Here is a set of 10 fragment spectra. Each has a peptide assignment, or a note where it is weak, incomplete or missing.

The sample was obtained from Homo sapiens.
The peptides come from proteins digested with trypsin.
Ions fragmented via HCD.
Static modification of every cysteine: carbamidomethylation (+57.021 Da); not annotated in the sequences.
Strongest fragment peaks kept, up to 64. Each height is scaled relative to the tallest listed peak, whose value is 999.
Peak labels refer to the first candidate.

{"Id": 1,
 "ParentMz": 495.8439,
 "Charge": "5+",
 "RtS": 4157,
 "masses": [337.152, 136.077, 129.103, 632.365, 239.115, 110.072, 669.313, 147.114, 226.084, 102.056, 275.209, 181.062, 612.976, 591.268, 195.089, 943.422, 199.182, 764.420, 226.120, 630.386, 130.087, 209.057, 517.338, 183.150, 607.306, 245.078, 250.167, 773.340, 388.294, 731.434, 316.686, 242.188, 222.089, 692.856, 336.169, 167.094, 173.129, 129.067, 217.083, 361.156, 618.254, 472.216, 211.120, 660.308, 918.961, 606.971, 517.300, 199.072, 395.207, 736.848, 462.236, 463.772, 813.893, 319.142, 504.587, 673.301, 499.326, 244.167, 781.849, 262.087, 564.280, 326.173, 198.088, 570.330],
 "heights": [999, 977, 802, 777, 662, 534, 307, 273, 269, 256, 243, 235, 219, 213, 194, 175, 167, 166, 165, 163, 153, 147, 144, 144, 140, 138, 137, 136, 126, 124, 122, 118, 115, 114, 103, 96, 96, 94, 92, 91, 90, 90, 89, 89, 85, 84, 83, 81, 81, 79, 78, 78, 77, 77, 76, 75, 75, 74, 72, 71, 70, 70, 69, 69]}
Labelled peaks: y1 147.114, y2 275.209, y3 388.294, y4 517.338, y5 632.365, y5 2+ 316.686, y6 731.434, y12 3+ 504.587, y13 2+ 813.893, y15 2+ 918.961, y15 3+ 612.976, b2 245.078, y1-H2O 129.103, y1-NH3 130.087, y4-H2O 499.326, y4-H2O 2+ 250.167, a1 102.056, a2 217.083, PID internal 326.173, THP internal 336.169, GVTH internal 395.207, imm H 110.072, imm Y 136.077
Top hit: EN(+0.98)GVTHPIDYHTTDYVDEIKK
Chance of being right: 70%
Alternatives: ENGVTHPIDYHTTDYVDEIKK as its M+1 isotope (30%)
Either deamidation, or the instrument picked a heavier isotope.
Protein match: Synaptic vesicle membrane protein VAT-1 homolog (VAT1, Q99536)
Location: 231-251
Measured neutral mass: 2474.183 Da

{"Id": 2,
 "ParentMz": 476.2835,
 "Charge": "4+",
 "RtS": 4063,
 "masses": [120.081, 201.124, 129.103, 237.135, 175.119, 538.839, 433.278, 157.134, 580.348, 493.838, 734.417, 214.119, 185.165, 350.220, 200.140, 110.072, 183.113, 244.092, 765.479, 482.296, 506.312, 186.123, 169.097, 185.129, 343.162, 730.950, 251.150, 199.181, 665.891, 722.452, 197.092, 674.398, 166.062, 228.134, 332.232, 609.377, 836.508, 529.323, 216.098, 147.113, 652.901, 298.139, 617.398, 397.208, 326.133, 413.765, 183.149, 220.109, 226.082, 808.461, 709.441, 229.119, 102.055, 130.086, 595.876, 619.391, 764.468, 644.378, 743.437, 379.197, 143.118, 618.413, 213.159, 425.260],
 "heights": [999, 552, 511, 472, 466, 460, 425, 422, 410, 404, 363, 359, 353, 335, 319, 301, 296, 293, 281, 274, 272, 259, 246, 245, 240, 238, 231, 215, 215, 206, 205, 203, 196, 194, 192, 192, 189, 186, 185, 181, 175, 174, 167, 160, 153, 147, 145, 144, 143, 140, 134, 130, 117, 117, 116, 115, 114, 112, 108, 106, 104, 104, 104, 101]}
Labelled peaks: y1 175.119, y4 529.323, y7 2+ 413.765, y8 2+ 482.296, y9 2+ 538.839, y11 2+ 674.398, y12 2+ 730.950, b2 214.119, b3 343.162, y11-NH3 2+ 665.891, b2-NH3 197.092, b3-NH3 326.133, a2 186.123, imm E 102.055, imm H 110.072
Top hit: VNEVLN(+0.98)RLHLAIPTRR
Chance of being right: 95%
Modifications: deamidation on N6
Matched intensity: 24%
Bonds covered: 9 of 15
Protein match: GTP-binding protein 4 (GTPBP4, Q9BZE4)
Location: 353-368
Measured neutral mass: 1901.105 Da

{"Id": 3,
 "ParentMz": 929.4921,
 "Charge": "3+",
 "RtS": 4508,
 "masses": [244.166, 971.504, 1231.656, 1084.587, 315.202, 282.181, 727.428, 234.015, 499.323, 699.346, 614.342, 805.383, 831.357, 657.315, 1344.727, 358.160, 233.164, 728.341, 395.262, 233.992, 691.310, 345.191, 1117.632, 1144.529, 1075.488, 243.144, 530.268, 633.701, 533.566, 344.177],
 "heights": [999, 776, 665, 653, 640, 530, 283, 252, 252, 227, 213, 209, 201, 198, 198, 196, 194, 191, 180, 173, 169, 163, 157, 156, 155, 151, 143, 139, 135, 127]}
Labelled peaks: y2 244.166, y3 315.202, y5 499.323, y7 727.428, y9 971.504, y10 1084.587, y11 1231.656, y12 1344.727, b2 243.144, b7-NH3 831.357, b10-NH3 1144.529, PAI internal 282.181, IDE internal 358.160, PAII internal 395.262
Top hit: (+43.01)-KAFEEAEKNAPAIIFIDELDAIAPK
Chance of being right: 90%
Modifications: carbamylation on the N-terminus
Matched intensity: 67%
Bonds covered: 9 of 24
Protein match: Transitional endoplasmic reticulum ATPase (VCP, P55072)
Location: 288-312
Measured neutral mass: 2785.454 Da

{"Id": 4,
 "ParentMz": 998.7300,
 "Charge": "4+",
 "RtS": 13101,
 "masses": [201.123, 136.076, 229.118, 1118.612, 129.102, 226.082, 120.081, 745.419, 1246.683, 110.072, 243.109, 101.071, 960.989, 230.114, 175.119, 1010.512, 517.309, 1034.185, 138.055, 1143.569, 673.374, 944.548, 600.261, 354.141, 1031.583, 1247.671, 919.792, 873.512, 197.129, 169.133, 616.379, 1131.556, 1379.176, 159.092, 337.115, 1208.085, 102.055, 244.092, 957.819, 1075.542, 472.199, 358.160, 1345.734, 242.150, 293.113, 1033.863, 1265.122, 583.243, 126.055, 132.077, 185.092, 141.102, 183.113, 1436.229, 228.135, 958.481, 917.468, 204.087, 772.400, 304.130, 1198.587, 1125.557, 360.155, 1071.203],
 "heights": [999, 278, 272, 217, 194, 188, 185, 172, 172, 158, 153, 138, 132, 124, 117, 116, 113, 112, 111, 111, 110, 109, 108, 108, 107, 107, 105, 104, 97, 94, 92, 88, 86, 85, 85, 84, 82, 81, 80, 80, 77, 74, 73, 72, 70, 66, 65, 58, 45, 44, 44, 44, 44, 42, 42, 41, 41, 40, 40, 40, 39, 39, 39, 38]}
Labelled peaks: y1 175.119, y4 517.309, y5 616.379, y6 745.419, y7 873.512, y8 944.548, y9 1031.583, y10 1118.612, y11 1246.683, y12 1345.734, y12 2+ 673.374, y17 2+ 917.468, y18 2+ 960.989, y19 2+ 1010.512, y21 2+ 1143.569, y22 2+ 1208.085, y25 2+ 1379.176, y25 3+ 919.792, y28 3+ 1034.185, y30 3+ 1131.556, b2 229.118, b3 358.160, b4 472.199, b5 600.261, b5-NH3 583.243, a2 201.123, EN-H2O internal 226.082, VQ internal 228.135, TQ internal 230.114, QI internal 242.150, NQ internal 243.109, EN internal 244.092, YE internal 293.113, imm Q 101.071, imm E 102.055, imm H 110.072, imm Y 136.076
Top hit: DIENQYETQ(+0.98)ITQIEHEVSSSGQEVQSSAKEVTQLR
Chance of being right: 45%
Alternatives: DIENQYETQITQ(+0.98)IEHEVSSSGQEVQSSAKEVTQLR (30%); DIENQYETQITQIEHEVSSSGQEVQSSAKEVTQLR as its M+1 isotope (15%)
Protein match: Keratin, type I cytoskeletal 9 (KRT9, P35527)
Location: 340-374
Measured neutral mass: 3990.891 Da

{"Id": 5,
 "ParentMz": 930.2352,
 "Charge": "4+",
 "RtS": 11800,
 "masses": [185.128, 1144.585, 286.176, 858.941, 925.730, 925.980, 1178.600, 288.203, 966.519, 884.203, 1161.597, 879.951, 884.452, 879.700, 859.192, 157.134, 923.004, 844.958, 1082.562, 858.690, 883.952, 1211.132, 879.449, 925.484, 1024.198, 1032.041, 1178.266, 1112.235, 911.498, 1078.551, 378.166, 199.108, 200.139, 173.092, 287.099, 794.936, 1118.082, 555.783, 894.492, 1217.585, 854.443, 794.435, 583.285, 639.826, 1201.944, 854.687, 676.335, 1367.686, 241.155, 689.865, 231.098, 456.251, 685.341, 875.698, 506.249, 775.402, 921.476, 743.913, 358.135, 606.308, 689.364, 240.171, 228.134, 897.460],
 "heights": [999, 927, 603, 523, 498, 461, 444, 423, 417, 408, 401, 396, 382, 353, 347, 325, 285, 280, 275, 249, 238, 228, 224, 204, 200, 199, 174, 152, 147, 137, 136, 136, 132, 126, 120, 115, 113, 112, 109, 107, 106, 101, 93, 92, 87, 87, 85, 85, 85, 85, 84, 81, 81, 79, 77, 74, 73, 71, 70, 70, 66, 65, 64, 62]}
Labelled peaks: y2 288.203, y13 2+ 743.913, y14 2+ 794.435, y15 2+ 844.958, y16 2+ 894.492, y17 2+ 923.004, y18 2+ 966.519, y19 2+ 1032.041, y20 2+ 1082.562, y21 2+ 1118.082, y22 2+ 1161.597, y23 2+ 1211.132, y29 3+ 1024.198, y30 3+ 1078.551, y31 3+ 1112.235, y32 3+ 1144.585, y32 4+ 858.690, y33 3+ 1178.266, y33 4+ 883.952, y34 3+ 1201.944, b2 185.128, b3 286.176, b26 2+ 1367.686, b11-H2O 2+ 583.285, b12-H2O 2+ 639.826, b13-H2O 2+ 689.364, a2 157.134, precursor-H2O 4+ 925.484, precursor-NH3 4+ 925.730, AT internal 173.092, TP internal 199.108, LN-CO internal 200.139, LN internal 228.134, b13-H2O 2+ 13C 689.865, y14 2+ 13C 794.936, y32 4+ 13C 858.941, y32 4+ 13C2 859.192, y33 4+ 13C 884.203, y33 4+ 13C2 884.452, precursor-NH3 4+ 13C 925.980, y33 3+ 13C 1178.600
Top hit: LATPTYGDLNHLVSATMSGVTTSLRFPGQLNADLR as its M+1 isotope
Chance of being right: 90%
Modifications: none
Matched intensity: 80%
Bonds covered: 19 of 34
Protein match: Tubulin beta-3 chain (TUBB3, Q13509)
Location: 217-251
Measured neutral mass: 3716.912 Da (M+1 peak)

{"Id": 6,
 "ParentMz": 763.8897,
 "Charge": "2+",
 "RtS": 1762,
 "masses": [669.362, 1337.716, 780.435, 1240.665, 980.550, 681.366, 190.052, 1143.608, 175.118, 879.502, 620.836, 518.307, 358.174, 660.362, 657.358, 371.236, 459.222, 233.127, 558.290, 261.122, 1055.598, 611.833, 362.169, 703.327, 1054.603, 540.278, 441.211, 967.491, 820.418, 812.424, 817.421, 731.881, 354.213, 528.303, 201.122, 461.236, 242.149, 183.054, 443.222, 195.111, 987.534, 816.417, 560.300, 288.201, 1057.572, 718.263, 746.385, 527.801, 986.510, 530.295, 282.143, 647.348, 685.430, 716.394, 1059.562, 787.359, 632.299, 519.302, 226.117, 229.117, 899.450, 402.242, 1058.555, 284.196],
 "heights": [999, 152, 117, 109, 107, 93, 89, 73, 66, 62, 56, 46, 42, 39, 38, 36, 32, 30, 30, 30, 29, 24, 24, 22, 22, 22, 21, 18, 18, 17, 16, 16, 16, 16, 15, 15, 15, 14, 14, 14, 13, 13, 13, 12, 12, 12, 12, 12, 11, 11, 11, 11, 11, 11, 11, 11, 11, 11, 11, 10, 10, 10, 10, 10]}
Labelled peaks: y1 175.118, y3 371.236, y4 518.307, y5 681.366, y6 780.435, y7 879.502, y8 980.550, y9 1143.608, y10 1240.665, y10 2+ 620.836, y11 1337.716, y11 2+ 669.362, b1 190.052, y3-NH3 354.213, y10-H2O 2+ 611.833, y11-H2O 2+ 660.362, precursor-CH4SO 2+ 731.881, PP internal 195.111, TV internal 201.122, PY-CO internal 233.127, PY internal 261.122, PPY internal 358.174, PYT internal 362.169, PPYT internal 459.222, PYTV internal 461.236, PPYTV internal 558.290, PYTVV internal 560.300, PPYTVV internal 657.358
Top hit: (+42.01)-M(+15.99)PPYTVVYFPVR
Chance of being right: 99%
Modifications: acetylation on the N-terminus and oxidation on M1
Matched intensity: 83%
Bonds covered: 10 of 11
Protein match: Glutathione S-transferase P (GSTP1, P09211)
Location: 1-12
Measured neutral mass: 1525.765 Da

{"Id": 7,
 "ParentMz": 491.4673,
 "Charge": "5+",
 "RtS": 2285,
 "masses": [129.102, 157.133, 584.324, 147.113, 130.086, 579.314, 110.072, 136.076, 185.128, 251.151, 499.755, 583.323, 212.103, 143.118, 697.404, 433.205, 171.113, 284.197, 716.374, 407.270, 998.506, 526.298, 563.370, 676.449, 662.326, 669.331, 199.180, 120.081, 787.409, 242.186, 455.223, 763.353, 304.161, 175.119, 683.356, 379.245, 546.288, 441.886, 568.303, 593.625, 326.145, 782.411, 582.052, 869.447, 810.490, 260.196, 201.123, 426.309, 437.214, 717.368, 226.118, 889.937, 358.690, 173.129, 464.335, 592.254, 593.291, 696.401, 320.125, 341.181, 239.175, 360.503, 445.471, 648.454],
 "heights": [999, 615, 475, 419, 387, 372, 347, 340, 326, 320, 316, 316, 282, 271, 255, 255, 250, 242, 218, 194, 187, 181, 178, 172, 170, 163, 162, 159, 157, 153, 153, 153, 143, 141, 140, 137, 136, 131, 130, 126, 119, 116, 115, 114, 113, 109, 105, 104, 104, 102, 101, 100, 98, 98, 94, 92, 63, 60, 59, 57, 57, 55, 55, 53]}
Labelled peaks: y1 147.113, y2 260.196, y3 407.270, y5 579.314, y6 716.374, y6 2+ 358.690, y7 787.409, y9 998.506, y9 2+ 499.755, y12 2+ 662.326, y12 3+ 441.886, y16 3+ 593.291, b2 185.128, b4 426.309, b6 676.449, y1-H2O 129.102, y1-NH3 130.086, y2-H2O 242.186, a2 157.133, a6 648.454, GDF internal 320.125, NPN internal 326.145, PDK internal 341.181, KLH internal 379.245, GDFL internal 433.205, PDKN internal 455.223, imm H 110.072, imm F 120.081, y16 3+ 13C 593.625
Top hit: LALKLHPDKNPNNPNAHGDFLK
Chance of being right: 99%
Modifications: none
Matched intensity: 54%
Bonds covered: 11 of 21
Protein match: DnaJ homolog subfamily C member 10 (DNAJC10, Q8IXB1)
Location: 58-79
Measured neutral mass: 2452.300 Da

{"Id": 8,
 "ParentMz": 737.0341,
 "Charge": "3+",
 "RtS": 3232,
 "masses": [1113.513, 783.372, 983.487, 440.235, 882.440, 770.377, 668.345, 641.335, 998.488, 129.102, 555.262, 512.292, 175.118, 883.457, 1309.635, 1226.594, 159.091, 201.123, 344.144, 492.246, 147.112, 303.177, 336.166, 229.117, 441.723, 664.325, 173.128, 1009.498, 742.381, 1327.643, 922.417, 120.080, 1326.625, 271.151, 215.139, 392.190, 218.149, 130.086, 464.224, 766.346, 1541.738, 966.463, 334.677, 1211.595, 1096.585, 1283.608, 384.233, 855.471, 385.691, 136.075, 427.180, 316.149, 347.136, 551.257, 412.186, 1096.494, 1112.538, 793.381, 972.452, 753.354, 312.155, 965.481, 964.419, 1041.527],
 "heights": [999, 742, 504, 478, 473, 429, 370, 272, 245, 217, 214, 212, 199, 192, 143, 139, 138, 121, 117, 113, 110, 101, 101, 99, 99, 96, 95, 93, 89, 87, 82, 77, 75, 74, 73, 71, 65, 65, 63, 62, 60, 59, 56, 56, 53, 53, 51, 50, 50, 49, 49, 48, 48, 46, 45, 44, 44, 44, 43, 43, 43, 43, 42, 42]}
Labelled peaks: y1 175.118, y2 303.177, y3 440.235, y4 555.262, y5 668.345, y5 2+ 334.677, y6 783.372, y6 2+ 392.190, y7 882.440, y7 2+ 441.723, y8 983.487, y8 2+ 492.246, y10 1211.595, y11 1326.625, b2 271.151, b3 384.233, b4 512.292, b5 641.335, b6 770.377, b6 2+ 385.691, b7 883.457, b8 998.488, b9 1113.513, b10 1226.594, b11 1327.643, b11 2+ 664.325, b13 1541.738, y6-NH3 766.346, y8-H2O 965.481, y8-NH3 966.463, b6-NH3 753.354, b9-NH3 1096.494, b11-H2O 1309.635, a6 742.381, a7 855.471, TV-CO internal 173.128, TV internal 201.123, LT internal 215.139, LD internal 229.117, TVD internal 316.149, LDD internal 344.144
Top hit: NRLQQ(+0.98)ELDDLTVDLDHQR
Chance of being right: 95%
Modifications: deamidation on Q5
Matched intensity: 82%
Bonds covered: 16 of 17
Protein match: Myosin-10 (MYH10, P35580)
Location: 1423-1440
Measured neutral mass: 2208.080 Da

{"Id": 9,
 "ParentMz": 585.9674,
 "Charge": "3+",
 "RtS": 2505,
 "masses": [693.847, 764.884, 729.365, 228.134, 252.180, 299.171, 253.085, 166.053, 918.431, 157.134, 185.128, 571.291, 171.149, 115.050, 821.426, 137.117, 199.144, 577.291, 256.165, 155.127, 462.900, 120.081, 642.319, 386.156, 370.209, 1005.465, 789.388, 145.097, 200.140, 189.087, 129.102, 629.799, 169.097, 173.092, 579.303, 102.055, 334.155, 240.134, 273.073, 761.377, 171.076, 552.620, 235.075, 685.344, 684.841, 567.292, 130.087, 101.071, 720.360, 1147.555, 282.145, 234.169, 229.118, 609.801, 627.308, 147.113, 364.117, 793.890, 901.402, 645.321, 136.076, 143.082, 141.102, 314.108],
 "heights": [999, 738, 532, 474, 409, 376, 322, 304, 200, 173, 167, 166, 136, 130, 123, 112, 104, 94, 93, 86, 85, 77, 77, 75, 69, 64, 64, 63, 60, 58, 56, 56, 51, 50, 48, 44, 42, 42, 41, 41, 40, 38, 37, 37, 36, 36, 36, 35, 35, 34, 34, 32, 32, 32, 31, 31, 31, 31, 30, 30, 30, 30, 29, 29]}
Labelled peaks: y1 147.113, y6 761.377, y9 1147.555, y10 2+ 609.801, y11 2+ 645.321, y12 2+ 693.847, y13 2+ 729.365, y14 2+ 764.884, y15 2+ 821.426, b1 115.050, b2 228.134, b3 299.171, b4 370.209, b12 2+ 627.308, y1-H2O 129.102, y1-NH3 130.087, y12-H2O 2+ 684.841, a2 200.140, AP-CO internal 141.102, AA internal 143.082, LA-CO internal 157.134, AP internal 169.097, LA internal 185.128, AAP internal 240.134, LAA internal 256.165, imm E 102.055, y12-H2O 2+ 13C 685.344
Top hit: (+43.01)-ALAAPAAEEKEEAREK
Chance of being right: 99%
Modifications: carbamylation on the N-terminus
Matched intensity: 58%
Bonds covered: 10 of 15
Protein match: Large neutral amino acids transporter small subunit 1 (SLC7A5, Q01650)
Location: 10-25
Measured neutral mass: 1754.880 Da

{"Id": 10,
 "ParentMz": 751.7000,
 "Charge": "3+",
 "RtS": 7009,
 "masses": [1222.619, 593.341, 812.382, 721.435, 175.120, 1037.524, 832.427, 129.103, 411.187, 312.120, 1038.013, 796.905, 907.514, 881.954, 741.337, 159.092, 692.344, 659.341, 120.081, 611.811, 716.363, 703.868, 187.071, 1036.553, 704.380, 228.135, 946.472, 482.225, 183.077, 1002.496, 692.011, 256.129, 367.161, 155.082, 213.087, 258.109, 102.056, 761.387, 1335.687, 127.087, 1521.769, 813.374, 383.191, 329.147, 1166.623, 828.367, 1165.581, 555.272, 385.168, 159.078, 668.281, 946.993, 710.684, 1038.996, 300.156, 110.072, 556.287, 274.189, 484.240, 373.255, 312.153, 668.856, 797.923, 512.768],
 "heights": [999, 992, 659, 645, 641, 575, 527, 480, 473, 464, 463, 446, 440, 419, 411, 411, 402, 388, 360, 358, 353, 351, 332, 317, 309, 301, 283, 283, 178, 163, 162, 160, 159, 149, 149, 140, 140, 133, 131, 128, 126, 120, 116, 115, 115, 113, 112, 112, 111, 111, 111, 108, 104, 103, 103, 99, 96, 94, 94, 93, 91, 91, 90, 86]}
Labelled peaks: y1 175.120, y2 274.189, y3 373.255, y5 593.341, y6 721.435, y7 907.514, y8 1036.553, y9 1165.581, y10 1222.619, y10 2+ 611.811, y11 1335.687, y12 2+ 703.868, y13 1521.769, y13 2+ 761.387, y14 2+ 796.905, y15 2+ 832.427, y16 2+ 881.954, y17 2+ 946.472, y11-H2O 2+ 659.341, AD-CO internal 159.078, AD internal 187.071, AAD internal 258.109, EVA internal 300.156, AADA internal 329.147, imm E 102.056, imm W 159.092
Top hit: (+42.01)-M(+15.99)ATEVAADALGEEWKGYVVR
Chance of being right: 99%
Modifications: acetylation on the N-terminus and oxidation on M1
Matched intensity: 51%
Bonds covered: 16 of 19
Protein match: Small ribosomal subunit protein eS6 (RPS6, P62753)
Location: 32-51
Measured neutral mass: 2252.078 Da